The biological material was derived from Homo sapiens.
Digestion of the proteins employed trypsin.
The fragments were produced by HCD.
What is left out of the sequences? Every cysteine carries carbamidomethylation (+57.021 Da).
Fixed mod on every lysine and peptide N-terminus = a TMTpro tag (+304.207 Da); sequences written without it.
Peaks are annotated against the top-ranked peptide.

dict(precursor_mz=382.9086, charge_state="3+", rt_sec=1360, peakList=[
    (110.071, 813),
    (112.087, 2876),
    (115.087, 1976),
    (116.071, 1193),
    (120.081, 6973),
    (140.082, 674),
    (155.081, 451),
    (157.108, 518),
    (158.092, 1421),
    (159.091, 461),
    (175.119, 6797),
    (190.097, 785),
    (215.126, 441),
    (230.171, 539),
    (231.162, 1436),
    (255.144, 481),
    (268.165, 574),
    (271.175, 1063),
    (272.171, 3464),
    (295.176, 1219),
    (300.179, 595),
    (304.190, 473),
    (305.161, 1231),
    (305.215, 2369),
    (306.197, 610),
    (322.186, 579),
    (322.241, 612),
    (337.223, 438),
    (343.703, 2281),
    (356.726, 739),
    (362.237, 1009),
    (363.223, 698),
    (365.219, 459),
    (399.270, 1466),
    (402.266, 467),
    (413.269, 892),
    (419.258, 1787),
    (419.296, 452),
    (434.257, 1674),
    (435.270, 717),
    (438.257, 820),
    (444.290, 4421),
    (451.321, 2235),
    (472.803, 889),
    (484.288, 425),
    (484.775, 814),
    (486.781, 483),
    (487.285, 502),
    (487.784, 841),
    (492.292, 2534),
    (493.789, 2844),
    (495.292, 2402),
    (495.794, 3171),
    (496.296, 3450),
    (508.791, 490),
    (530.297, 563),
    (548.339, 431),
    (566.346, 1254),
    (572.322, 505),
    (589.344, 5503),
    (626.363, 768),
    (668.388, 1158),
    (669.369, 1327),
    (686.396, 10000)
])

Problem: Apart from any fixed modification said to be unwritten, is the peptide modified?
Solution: Negative.

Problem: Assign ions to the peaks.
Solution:
y6	686.396
imm. F	120.081
y1	175.119
y5	589.344
imm. R-NH3	112.087
y4	492.292
intact tag	305.215
y6++	343.703
b1++	231.162
y1-NH3	158.092
y6-NH3	669.369
y2-NH3	305.161
y5++	295.176
b2-NH3++	271.175
b5++	413.269
b4++	356.726
y3	435.270
y2	322.186
int PGL	268.165
y1-H2O	157.108
y5-NH3	572.322
int PPGL	365.219
int PG	155.081

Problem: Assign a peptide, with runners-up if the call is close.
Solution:
1. RPPGLFR (prob. 0.99)

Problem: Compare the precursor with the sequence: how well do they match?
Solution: Referenced to the computed m/z of 382.9071, the error is +4.0 ppm.

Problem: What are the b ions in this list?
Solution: b1, b4 and b5.

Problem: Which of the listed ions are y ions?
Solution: y1, y2, y3, y4, y5 and y6.